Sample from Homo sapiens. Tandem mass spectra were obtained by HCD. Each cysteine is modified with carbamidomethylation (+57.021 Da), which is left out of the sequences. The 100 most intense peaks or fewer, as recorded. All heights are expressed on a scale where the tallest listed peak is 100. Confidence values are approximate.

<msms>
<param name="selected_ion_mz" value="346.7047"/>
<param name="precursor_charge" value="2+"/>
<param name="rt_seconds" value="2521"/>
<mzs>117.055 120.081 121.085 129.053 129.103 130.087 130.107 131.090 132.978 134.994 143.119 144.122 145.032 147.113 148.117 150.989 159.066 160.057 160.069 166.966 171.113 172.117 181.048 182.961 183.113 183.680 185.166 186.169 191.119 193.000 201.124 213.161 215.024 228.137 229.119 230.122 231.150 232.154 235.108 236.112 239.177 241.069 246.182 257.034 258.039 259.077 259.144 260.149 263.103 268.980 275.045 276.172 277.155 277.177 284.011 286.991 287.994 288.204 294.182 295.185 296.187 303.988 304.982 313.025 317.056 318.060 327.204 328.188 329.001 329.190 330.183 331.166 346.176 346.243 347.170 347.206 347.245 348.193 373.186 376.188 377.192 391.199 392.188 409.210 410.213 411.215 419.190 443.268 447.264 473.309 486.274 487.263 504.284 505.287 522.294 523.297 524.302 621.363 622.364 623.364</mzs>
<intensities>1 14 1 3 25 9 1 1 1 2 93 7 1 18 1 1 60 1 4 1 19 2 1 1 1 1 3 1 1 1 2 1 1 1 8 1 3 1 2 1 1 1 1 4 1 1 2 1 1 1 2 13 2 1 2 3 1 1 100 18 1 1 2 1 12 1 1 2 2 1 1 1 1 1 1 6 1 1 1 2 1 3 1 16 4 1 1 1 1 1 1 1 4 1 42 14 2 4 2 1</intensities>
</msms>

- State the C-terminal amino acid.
  Lysine (K)

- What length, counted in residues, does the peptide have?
  Length: 6 residues.

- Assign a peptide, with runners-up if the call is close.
  AVIDFK (prob. 99%)

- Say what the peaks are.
  120.081 = immonium F, 121.085 = immonium F iso1, 129.103 = y(1)-H2O, 130.087 = y(1)-NH3, 130.107 = y(1)-H2O iso1, 131.090 = y(1)-NH3 iso1, 143.119 = a(2), 144.122 = a(2) iso1, 147.113 = y(1), 148.117 = y(1) iso1, 171.113 = b(2), 172.117 = b(2) iso1, 185.166 = int. VI-CO, 186.169 = int. VI-CO iso1, 201.124 = int. ID-CO, 213.161 = int. VI, 229.119 = int. ID, 230.122 = int. ID iso1, 235.108 = int. DF-CO, 236.112 = int. DF-CO iso1, 263.103 = int. DF, 276.172 = y(2)-H2O, 277.155 = y(2)-NH3, 277.177 = y(2)-H2O iso1, 294.182 = y(2), 295.185 = y(2) iso1, 296.187 = y(2) iso2, 328.188 = int. VID, 329.190 = int. VID iso1, 376.188 = int. IDF, 377.192 = int. IDF iso1, 391.199 = y(3)-H2O, 409.210 = y(3), 410.213 = y(3) iso1, 411.215 = y(3) iso2, 504.284 = y(4)-H2O, 505.287 = y(4)-H2O iso1, 522.294 = y(4), 523.297 = y(4) iso1, 524.302 = y(4) iso2, 621.363 = y(5), 622.364 = y(5) iso1, 623.364 = y(5) iso2

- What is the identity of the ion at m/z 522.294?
  Ion: y(4). m/z: 522.294. Corresponds to the last 4 residues (IDFK), charge 1+.

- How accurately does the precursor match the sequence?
  Taking 346.7025 as the calculated m/z, the error equals +6.3 ppm.